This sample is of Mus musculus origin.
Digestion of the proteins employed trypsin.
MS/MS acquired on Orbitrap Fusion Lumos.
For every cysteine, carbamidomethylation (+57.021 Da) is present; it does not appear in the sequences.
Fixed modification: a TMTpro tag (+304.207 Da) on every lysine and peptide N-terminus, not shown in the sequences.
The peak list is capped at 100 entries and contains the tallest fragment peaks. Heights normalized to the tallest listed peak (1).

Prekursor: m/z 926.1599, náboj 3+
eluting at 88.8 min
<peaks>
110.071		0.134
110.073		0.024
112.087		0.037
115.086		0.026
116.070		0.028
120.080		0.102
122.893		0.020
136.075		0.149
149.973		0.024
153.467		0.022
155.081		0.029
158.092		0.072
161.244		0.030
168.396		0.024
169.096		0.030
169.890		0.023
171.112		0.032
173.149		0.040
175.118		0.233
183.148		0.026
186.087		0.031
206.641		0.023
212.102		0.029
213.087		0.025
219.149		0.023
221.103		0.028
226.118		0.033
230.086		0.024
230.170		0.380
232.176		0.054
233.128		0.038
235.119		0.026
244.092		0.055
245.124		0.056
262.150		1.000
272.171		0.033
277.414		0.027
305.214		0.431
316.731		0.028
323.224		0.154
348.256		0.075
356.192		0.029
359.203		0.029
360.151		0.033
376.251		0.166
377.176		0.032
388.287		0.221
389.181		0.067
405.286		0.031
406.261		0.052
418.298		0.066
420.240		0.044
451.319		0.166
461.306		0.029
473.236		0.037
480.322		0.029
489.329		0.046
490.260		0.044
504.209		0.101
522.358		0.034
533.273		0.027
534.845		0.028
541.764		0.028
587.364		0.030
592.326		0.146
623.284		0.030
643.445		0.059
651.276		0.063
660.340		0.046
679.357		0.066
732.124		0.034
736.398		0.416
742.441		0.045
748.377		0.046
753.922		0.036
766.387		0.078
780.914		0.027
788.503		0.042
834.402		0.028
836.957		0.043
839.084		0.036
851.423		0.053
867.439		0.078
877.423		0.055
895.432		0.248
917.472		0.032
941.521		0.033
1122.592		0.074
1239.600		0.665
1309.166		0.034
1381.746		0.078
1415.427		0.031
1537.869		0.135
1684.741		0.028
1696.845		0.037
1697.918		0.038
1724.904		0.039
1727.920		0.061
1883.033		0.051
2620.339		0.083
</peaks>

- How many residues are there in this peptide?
  It has 19 residues.

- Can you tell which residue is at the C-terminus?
  Arginine [R].

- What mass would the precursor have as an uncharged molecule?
  The value is 2775.458 Da, the product of (m/z − 1.00728) and 3.

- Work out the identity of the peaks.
  175.12 y1 +R, 262.15 y2 +S, 377.18 y3 +D, 490.26 y4 +I, 736.40 y6 +FV, 851.42 y7 +D, 1239.60 y10 +PYQ, 941.52 y13^2+ +PLK, 376.25 b1 +A, 592.33 b3 +TD, 679.36 b4 +S, 766.39 b5 +S, 895.43 b6 +E, 1537.87 b9 +PLK, 158.09 y1-NH3, 245.12 y2-NH3, 360.15 y3-NH3, 473.24 y4-NH3, 834.40 y7-NH3, 748.38 b5-H2O, 877.42 b6-H2O, 348.26 a1, 867.44 a6, 244.09 internal QD, 389.18 internal PYQ, 504.21 internal PYQD, 643.45 internal PLK, 651.28 internal PYQDF, 112.09 immonium R-NH3, 120.08 immonium F, 136.08 immonium Y, 305.21 cleaved tag

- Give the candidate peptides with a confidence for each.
  ATDSSEPLKPYQDFVIDSR, probability 99%

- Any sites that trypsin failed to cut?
  Missed sites: 0.

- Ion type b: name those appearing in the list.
  b1, b3, b4, b5, b6 and b9.